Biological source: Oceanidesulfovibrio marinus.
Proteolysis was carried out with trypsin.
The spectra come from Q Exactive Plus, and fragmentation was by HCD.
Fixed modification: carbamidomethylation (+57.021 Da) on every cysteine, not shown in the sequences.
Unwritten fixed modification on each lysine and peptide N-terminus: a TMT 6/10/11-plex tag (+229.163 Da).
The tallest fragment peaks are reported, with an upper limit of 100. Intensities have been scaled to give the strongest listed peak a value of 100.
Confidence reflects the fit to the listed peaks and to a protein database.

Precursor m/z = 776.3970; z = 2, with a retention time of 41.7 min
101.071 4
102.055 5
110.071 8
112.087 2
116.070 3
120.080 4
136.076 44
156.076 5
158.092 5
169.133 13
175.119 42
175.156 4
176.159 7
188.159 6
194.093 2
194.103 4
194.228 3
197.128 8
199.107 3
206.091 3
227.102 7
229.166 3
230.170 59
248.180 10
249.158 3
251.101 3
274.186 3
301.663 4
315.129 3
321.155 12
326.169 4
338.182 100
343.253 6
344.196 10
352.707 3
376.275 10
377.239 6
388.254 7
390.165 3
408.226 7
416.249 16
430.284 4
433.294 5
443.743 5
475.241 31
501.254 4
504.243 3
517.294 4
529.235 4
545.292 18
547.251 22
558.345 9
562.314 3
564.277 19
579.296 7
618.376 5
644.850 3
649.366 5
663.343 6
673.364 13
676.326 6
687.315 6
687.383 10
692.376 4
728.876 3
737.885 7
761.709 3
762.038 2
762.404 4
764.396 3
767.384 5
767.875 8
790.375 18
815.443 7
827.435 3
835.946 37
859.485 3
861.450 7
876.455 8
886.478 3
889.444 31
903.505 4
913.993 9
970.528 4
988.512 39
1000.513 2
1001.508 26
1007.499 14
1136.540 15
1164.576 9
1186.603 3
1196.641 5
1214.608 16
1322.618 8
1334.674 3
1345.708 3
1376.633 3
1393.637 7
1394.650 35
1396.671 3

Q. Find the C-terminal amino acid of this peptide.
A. Arginine, symbol R.

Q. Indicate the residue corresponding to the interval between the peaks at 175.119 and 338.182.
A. The gap comes to 163.063. The residue that fits is tyrosine (Y), residue mass 163.063.

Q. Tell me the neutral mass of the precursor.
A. Subtract 1.00728 from the m/z and multiply the result by 2: 1550.779 Da.

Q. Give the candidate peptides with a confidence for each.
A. WEMNVVPEYR (99%)

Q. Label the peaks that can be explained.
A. 175.119 y1, 338.182 y2, 564.277 y4, 663.343 y5, 876.455 y7, 1007.499 y8, 1136.540 y9, 416.249 b1, 545.292 b2, 676.326 b3, 790.375 b4, 889.444 b5, 988.512 b6, 1214.608 b8, 158.092 y1-NH3, 321.155 y2-NH3, 547.251 y4-NH3, 388.254 a1, 517.294 a2, 861.450 a5, 767.384 prec-H2O++, 767.875 prec-NH3++, 169.133 internal VP-CO, 197.128 internal VP, 199.107 internal PE-CO, 227.102 internal PE, 326.169 internal VPE, 390.165 internal PEY, 102.055 Imm-E, 112.087 Imm-R-NH3, 136.076 Imm-Y, 230.170 intact tag
Probable second peptide in the scan: LSQEQADYIGVPVEGPFKPDHYR/4 at m/z 776.66, with 430.284 b2, 475.241 y3, 558.345 b3, 687.383 b4, 815.443 b5, 886.478 b6, 1001.508 b7, 1164.576 b8, 1334.674 b10